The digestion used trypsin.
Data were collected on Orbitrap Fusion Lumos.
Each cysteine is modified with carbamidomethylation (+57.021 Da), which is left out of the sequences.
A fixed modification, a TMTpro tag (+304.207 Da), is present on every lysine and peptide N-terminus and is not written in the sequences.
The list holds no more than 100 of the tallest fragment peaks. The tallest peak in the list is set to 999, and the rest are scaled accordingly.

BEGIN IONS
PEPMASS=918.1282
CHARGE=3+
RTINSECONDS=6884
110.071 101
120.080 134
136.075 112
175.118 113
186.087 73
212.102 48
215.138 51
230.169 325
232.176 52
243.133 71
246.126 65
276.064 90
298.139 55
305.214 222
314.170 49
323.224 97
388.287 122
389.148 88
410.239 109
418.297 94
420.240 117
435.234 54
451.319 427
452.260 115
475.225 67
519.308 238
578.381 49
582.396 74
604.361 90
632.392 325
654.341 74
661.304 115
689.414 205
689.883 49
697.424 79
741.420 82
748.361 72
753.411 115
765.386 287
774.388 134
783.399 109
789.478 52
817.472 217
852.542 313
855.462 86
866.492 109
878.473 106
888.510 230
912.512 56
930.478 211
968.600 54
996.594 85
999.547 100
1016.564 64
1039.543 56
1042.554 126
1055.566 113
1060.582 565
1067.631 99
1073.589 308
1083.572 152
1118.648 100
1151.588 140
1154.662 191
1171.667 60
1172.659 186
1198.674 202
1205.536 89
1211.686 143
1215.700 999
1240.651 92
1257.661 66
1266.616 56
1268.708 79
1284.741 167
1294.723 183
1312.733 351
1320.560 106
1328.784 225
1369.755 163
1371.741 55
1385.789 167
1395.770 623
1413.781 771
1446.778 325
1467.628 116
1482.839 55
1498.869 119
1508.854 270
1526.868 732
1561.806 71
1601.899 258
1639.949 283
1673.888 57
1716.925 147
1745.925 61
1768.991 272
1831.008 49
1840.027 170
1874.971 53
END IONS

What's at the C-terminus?
R, arginine.

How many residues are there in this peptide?
22 residues long.

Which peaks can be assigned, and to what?
y1 at 175.118, y4 at 475.225, y5 at 661.304, y6 at 774.388, y8 at 930.478, y10 at 1205.536, y11 at 1320.560, y12 at 1467.628, b1 at 420.240, b2 at 519.308, b3 at 632.392, b4 at 689.414, b5 at 817.472, b6 at 888.510, b7 at 1016.564, b8 at 1073.589, b9 at 1172.659, b7-NH3 at 999.547, b10-NH3 at 1268.708, a5 at 789.478, immonium F at 120.080, whole tag at 305.214

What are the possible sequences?
DVLGQAQGVLFDCDGVLWNGER
Certainty: confident
Alternative assignments: nothing close

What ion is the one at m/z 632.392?
At m/z 632.392 the ion is b3, which denotes the first 3 residues (DVL), charge 1+.